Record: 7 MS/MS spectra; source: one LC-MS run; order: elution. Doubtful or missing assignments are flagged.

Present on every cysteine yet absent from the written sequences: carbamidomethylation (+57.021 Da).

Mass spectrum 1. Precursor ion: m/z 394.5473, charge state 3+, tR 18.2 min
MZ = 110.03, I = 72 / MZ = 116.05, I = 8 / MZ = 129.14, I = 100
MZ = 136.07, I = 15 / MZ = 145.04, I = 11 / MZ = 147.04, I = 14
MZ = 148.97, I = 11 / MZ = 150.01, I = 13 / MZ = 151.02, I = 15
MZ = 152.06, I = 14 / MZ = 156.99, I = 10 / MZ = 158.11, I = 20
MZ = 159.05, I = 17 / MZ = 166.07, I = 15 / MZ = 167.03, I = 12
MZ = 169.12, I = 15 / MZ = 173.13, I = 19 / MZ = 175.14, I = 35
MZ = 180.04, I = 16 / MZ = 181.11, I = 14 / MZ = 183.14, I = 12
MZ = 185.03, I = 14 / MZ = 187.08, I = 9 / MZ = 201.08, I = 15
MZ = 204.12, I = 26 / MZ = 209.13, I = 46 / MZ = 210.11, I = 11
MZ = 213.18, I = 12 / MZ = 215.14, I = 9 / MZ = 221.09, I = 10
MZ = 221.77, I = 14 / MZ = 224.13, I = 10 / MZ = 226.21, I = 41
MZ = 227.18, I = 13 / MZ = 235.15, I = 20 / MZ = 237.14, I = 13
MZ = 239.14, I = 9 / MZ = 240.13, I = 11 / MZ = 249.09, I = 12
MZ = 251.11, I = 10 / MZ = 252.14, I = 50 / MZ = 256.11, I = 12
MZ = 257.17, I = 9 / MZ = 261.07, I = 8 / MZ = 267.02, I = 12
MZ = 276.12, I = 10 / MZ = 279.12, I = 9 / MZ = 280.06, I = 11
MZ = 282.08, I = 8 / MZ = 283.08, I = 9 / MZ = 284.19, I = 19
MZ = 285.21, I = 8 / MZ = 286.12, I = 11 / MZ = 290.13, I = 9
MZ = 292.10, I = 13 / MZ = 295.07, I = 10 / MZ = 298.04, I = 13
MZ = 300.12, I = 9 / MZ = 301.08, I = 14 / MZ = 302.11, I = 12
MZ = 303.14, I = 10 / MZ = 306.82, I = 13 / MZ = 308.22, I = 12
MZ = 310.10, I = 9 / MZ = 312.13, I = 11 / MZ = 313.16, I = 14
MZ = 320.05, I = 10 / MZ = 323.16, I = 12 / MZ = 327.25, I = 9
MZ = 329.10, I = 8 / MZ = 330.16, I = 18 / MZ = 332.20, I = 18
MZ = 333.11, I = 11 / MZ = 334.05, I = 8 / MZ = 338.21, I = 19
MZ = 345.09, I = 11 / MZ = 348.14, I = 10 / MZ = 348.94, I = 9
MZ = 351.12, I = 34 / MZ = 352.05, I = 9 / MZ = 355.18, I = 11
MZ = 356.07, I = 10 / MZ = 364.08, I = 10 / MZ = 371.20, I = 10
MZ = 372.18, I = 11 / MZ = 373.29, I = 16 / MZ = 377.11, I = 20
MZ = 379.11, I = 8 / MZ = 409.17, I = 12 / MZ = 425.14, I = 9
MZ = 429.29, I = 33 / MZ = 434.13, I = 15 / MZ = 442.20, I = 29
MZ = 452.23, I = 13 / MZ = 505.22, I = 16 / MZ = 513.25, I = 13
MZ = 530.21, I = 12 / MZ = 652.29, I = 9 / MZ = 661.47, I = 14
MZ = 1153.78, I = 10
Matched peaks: 110.03 = immonium H, 129.14 = y1-H2O, 147.04 = y1, 187.08 = y2-NH3, 204.12 = y2, 224.13 = a2, 252.14 = b2, 323.16 = a3, 330.16 = y6²⁺, 332.20 = y3, 351.12 = b3, 352.05 = b3 13C, 377.11 = b7²⁺, 429.29 = y4, 452.23 = b4, 652.29 = b6
Match: (+43.01)-AHVTAETPKGK
Est. probability: 0.80

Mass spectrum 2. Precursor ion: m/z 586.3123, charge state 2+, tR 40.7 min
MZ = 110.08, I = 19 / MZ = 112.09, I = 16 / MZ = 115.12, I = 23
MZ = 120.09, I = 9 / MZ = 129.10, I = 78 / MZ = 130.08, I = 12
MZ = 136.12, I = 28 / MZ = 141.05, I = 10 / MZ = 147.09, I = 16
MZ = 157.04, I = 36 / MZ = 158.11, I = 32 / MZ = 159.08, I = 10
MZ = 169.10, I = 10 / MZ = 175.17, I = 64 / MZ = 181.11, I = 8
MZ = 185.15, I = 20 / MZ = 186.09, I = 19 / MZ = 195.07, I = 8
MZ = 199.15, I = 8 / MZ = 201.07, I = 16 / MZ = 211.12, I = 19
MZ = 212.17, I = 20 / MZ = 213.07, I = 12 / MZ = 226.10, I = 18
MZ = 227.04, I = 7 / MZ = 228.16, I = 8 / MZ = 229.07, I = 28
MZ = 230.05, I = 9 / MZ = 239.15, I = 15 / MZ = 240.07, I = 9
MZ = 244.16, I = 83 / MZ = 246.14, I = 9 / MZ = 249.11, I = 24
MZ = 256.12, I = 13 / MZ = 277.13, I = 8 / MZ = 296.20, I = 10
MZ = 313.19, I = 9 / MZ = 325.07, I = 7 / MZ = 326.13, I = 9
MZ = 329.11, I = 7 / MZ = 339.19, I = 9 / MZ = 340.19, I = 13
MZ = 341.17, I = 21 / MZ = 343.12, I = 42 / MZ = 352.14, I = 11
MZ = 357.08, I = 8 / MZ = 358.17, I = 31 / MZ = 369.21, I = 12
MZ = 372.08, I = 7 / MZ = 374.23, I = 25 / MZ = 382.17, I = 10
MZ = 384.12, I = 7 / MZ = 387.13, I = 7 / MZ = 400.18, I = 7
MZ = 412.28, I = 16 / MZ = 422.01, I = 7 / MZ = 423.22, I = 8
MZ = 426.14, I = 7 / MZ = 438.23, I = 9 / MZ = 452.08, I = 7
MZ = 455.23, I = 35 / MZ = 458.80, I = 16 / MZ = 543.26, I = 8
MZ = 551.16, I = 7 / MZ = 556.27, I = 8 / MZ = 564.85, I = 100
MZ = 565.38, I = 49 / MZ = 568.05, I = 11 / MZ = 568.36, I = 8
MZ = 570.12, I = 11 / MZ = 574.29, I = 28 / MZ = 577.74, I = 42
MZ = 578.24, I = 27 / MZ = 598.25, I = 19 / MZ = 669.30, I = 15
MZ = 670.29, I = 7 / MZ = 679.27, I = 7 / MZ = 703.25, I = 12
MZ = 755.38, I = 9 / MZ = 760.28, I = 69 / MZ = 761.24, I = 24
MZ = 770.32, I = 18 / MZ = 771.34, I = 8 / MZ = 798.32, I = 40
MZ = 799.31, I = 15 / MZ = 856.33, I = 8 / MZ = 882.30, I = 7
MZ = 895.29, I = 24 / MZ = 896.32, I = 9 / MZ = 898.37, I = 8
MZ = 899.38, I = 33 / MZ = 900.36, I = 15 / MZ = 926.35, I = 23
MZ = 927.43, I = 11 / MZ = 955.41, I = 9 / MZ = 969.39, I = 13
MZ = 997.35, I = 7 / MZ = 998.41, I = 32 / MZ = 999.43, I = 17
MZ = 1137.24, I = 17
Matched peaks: 129.10 = a1, 157.04 = b1, 175.17 = y1, 228.16 = a2, 229.07 = y2-NH3, 246.14 = y2, 256.12 = b2, 352.14 = y6²⁺, 374.23 = y3, 384.12 = a3, 412.28 = b3, 452.08 = b4-NH3, 458.80 = y8²⁺, 556.27 = y5-H2O, 574.29 = y5, 577.74 = precursor-H2O²⁺, 598.25 = b5, 669.30 = b6, 670.29 = b6 13C, 703.25 = y6, 760.28 = y7, 761.24 = y7 13C, 798.32 = b7, 799.31 = b7 13C, 899.38 = y8-NH3, 900.36 = y8-NH3 13C, 926.35 = b8, 927.43 = b8 13C, 998.41 = y9-NH3, 999.43 = y9-NH3 13C
Match: (+43.01)-IVRGEAEQAR
Est. probability: 0.85
Matched intensity: 39%
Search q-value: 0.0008

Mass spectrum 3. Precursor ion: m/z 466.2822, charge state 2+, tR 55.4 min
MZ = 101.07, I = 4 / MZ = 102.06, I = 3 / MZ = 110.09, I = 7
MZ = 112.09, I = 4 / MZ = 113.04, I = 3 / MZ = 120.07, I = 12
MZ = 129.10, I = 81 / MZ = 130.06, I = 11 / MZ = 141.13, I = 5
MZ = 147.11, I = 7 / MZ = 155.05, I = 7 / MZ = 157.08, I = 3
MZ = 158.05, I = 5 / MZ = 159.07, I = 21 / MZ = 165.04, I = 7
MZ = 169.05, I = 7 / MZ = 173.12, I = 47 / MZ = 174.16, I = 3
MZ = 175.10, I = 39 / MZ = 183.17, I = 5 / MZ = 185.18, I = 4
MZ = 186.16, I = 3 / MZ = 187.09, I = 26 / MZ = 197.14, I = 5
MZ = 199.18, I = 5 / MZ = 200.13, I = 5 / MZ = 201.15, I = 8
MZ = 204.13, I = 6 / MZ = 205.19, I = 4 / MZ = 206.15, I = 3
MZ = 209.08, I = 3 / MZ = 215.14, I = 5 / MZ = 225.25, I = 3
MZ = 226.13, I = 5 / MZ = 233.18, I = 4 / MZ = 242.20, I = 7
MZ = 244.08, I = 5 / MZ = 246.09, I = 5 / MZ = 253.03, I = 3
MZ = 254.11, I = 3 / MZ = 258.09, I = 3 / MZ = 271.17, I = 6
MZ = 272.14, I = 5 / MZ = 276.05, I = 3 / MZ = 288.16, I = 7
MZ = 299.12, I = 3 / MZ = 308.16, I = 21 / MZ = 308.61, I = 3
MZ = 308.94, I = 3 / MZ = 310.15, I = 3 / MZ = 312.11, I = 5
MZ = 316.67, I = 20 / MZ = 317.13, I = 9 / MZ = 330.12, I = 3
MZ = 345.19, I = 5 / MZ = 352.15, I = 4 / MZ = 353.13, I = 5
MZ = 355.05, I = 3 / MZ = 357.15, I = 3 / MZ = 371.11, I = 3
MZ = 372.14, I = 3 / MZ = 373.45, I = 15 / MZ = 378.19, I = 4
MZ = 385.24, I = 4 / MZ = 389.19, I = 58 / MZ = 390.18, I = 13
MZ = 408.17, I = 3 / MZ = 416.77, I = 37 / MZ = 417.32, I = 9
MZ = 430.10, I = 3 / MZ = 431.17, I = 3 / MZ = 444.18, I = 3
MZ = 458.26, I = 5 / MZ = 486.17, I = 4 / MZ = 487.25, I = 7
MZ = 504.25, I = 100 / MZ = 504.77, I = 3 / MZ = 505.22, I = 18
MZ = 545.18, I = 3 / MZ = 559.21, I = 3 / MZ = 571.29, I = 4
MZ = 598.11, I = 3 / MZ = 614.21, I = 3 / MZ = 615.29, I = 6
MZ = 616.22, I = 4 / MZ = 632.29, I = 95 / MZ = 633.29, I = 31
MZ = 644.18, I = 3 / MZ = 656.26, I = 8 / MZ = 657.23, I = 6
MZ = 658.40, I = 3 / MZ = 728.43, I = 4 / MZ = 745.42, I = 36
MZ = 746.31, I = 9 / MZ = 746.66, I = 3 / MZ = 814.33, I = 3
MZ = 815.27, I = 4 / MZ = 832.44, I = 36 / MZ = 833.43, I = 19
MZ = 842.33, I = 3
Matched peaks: 157.08 = y1-H2O, 158.05 = y1-NH3, 159.07 = a2, 169.05 = b2-H2O, 175.10 = y1, 187.09 = b2, 271.17 = y2-NH3, 288.16 = y2, 316.67 = y5²⁺, 373.45 = y6²⁺, 389.19 = y3, 390.18 = y3 13C, 416.77 = y7²⁺, 487.25 = y4-NH3, 504.25 = y4, 615.29 = y5-NH3, 632.29 = y5, 633.29 = y5 13C, 728.43 = y6-NH3, 745.42 = y6, 746.31 = y6 13C, 832.44 = y7, 833.43 = y7 13C
Match: VSLKDTIR
Est. probability: 0.99
Matched intensity: 55%
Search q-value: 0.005

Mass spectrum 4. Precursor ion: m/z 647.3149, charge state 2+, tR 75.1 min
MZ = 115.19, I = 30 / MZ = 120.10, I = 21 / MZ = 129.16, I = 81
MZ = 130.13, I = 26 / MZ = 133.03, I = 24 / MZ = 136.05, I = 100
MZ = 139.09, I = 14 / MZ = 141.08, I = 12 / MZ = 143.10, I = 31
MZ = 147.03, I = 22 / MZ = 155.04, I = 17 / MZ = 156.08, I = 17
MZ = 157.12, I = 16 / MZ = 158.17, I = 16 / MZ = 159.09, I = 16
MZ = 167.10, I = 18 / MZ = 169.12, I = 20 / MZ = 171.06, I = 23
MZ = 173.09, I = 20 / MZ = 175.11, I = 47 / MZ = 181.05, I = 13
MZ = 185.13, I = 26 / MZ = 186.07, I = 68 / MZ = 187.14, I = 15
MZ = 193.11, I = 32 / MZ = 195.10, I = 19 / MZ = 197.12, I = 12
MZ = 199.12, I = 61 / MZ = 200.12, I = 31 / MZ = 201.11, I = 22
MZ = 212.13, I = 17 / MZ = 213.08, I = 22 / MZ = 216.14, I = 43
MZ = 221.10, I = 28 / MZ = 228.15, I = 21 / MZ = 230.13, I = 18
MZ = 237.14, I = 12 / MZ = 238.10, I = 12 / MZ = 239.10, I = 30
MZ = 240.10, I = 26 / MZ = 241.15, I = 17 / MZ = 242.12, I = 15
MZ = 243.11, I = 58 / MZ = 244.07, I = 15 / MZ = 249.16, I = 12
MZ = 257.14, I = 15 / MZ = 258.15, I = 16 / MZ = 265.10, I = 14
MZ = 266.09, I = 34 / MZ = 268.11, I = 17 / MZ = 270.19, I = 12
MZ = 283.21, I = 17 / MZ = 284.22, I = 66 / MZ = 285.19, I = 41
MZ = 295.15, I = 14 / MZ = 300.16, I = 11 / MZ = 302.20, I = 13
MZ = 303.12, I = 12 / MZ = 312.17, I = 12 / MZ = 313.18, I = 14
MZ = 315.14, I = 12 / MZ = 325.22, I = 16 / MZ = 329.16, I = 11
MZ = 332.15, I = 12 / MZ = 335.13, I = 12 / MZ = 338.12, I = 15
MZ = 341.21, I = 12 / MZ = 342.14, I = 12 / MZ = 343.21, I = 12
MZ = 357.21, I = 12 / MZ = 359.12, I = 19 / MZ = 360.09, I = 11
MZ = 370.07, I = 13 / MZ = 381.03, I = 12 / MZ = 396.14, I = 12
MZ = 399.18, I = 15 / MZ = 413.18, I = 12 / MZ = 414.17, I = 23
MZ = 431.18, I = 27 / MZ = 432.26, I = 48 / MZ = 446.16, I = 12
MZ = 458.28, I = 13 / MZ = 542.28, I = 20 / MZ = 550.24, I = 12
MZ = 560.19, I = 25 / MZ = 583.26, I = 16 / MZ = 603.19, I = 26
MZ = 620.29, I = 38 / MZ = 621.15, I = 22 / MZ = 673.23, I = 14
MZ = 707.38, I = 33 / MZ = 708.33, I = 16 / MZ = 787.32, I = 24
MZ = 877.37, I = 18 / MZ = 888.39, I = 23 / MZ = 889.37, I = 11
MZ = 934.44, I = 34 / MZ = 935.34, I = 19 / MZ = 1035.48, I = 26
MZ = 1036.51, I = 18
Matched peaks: 115.19 = b1, 120.10 = immonium F, 129.16 = y1-H2O, 136.05 = immonium Y, 147.03 = y1, 158.17 = a2, 186.07 = b2, 243.11 = b3, 266.09 = y2-H2O, 284.22 = y2, 413.18 = y3-H2O, 414.17 = y3-NH3, 431.18 = y3, 542.28 = y4-H2O, 560.19 = y4, 787.32 = y6, 888.39 = y7, 889.37 = y7 13C
Match: (+43.01)-AAGYTNIEFHK
Est. probability: 0.85
Matched intensity: 29%
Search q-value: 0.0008

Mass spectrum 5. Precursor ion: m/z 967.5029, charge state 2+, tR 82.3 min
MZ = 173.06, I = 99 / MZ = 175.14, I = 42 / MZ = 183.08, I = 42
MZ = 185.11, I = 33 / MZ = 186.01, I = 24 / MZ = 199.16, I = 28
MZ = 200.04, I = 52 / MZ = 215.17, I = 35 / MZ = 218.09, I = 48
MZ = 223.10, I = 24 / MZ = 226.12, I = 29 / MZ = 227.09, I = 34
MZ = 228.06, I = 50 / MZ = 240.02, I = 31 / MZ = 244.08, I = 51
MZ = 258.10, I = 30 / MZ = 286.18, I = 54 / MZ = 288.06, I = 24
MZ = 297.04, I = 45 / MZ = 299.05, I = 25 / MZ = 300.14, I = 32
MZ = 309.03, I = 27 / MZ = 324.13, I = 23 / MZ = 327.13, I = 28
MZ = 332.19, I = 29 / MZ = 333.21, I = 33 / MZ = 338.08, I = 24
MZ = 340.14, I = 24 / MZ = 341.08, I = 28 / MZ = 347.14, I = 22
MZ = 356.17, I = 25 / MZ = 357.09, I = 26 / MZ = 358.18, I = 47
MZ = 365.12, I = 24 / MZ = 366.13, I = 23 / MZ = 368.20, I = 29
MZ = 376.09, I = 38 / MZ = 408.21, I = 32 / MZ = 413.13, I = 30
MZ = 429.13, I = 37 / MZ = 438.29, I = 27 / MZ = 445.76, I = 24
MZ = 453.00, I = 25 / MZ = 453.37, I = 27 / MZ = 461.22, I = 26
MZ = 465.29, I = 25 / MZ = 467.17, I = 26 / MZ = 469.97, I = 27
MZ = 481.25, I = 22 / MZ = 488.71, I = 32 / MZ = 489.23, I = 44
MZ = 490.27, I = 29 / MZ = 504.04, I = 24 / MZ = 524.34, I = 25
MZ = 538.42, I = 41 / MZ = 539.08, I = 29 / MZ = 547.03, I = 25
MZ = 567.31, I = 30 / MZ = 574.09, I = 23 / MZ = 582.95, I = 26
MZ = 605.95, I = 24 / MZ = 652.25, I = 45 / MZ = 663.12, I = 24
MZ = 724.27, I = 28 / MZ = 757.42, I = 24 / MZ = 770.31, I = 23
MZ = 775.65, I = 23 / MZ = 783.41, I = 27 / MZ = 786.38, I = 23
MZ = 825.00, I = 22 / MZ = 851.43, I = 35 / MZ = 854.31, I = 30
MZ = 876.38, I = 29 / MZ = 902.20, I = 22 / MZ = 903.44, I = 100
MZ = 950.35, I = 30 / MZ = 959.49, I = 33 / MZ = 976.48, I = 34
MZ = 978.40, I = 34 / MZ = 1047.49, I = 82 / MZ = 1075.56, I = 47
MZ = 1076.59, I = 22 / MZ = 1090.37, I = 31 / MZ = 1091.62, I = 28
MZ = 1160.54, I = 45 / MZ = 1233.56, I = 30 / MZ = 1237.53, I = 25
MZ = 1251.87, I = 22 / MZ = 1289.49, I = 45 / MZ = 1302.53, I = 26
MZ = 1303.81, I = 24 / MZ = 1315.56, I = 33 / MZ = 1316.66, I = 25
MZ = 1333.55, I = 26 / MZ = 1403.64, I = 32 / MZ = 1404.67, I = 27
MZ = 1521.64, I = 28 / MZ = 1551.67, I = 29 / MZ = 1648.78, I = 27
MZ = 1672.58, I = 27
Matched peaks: 173.06 = b1, 200.04 = y2-H2O, 218.09 = y2, 258.10 = a2, 286.18 = b2, 347.14 = y3, 365.12 = b3-H2O, 461.22 = y4, 574.09 = y5, 783.41 = y8-H2O, 825.00 = y16²⁺, 876.38 = b7-H2O, 1551.67 = y15, 1648.78 = y16
Match: (+43.01)-ELPPEERPAAGAVINEAK
Est. probability: 0.35

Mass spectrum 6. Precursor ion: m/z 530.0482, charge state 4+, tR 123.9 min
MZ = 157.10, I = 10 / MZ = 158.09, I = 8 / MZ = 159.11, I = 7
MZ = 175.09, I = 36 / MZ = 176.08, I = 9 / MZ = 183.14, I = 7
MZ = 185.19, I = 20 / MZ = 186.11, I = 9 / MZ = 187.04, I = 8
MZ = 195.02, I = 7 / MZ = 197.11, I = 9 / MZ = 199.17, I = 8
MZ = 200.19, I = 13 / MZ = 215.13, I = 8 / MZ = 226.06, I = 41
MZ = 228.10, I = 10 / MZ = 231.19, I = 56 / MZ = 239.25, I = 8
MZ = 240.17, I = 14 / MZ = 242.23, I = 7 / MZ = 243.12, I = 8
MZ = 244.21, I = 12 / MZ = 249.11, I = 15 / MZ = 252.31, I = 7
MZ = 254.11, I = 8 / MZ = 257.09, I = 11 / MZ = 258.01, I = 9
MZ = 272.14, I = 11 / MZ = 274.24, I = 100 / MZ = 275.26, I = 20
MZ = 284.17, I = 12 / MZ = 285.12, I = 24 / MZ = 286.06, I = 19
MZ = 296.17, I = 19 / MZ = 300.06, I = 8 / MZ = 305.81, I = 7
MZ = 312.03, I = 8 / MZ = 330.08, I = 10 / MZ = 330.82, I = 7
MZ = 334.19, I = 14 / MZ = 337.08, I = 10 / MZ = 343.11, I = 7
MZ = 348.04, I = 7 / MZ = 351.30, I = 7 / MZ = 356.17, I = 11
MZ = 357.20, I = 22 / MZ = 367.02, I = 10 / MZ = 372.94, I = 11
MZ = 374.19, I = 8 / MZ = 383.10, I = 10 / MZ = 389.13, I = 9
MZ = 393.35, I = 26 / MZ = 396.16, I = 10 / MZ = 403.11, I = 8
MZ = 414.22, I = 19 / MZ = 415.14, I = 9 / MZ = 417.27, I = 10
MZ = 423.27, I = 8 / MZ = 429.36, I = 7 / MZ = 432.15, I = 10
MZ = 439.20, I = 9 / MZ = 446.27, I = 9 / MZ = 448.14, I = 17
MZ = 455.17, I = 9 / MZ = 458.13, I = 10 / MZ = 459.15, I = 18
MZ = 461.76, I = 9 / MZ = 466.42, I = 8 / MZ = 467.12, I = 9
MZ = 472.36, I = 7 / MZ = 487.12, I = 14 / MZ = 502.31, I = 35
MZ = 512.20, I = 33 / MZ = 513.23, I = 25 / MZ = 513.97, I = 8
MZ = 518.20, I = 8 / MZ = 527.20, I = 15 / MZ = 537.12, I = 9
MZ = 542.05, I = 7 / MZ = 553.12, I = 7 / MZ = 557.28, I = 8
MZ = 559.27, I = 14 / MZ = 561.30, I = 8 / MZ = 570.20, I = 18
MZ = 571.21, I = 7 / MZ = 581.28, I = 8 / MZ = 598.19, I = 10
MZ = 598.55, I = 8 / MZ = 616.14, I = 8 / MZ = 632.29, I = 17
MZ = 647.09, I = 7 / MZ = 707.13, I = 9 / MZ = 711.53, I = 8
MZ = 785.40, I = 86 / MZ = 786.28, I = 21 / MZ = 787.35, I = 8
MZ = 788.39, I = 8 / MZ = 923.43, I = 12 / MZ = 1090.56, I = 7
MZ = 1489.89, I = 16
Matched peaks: -
Match: unknown

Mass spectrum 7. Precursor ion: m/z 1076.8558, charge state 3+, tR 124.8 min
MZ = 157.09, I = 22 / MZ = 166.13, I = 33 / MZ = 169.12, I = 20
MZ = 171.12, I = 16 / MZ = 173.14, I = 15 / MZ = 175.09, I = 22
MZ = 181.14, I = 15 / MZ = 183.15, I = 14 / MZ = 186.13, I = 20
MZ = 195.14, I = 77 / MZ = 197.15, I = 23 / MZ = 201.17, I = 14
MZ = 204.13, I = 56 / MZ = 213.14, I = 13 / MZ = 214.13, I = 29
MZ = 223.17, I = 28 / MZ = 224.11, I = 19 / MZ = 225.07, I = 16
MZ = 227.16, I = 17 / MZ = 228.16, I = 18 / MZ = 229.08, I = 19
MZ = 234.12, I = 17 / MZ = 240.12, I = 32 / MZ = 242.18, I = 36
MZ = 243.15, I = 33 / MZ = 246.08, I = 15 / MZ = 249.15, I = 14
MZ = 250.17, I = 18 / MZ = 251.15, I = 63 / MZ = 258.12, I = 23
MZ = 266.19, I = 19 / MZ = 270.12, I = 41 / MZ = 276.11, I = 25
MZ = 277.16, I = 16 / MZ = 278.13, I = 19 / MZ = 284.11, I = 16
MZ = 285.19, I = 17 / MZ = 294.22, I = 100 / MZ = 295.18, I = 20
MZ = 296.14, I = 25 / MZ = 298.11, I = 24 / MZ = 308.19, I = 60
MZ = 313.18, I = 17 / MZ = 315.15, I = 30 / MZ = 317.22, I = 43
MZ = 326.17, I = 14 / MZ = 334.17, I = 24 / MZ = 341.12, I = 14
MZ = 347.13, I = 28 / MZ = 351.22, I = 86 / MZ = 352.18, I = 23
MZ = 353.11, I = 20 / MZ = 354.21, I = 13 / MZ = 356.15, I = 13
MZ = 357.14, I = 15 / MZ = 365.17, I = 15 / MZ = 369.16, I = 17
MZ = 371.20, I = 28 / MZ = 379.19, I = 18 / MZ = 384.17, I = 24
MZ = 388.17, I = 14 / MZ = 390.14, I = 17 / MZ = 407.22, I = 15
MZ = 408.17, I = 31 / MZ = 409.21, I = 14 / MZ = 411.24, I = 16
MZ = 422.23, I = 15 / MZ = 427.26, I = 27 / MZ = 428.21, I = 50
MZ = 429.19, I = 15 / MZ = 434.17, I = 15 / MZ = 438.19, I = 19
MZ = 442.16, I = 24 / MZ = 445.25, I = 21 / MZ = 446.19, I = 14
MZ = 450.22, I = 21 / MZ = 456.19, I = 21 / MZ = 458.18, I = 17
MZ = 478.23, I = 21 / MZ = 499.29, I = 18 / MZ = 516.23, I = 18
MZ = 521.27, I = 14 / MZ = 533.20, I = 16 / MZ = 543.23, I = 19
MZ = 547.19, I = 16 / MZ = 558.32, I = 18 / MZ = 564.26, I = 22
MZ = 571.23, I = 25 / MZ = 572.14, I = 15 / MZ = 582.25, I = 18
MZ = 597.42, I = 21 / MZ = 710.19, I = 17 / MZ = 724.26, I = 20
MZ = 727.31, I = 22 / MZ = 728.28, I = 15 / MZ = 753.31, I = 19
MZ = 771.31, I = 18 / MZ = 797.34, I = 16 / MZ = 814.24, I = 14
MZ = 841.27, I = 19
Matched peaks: 157.09 = b1, 204.13 = y2, 266.19 = a2, 294.22 = b2, 317.22 = y3, 351.22 = b3, 352.18 = b3 13C, 408.17 = b7²⁺ or y7²⁺, 445.25 = y4, 450.22 = b4, 558.32 = y5, 564.26 = b5, 727.31 = b6
Match: (+43.01)-IHGVNYSISSACATSAHCIGNAVEQIQLGK
Est. probability: 0.40

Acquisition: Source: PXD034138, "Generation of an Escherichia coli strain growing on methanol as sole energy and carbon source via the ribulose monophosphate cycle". Sample origin: Escherichia coli. The sample: material: cells. Protein digestion was performed with trypsin. Instrument | Orbitrap Fusion Lumos. The fragment scans are low resolution (about ±0.5 m/z).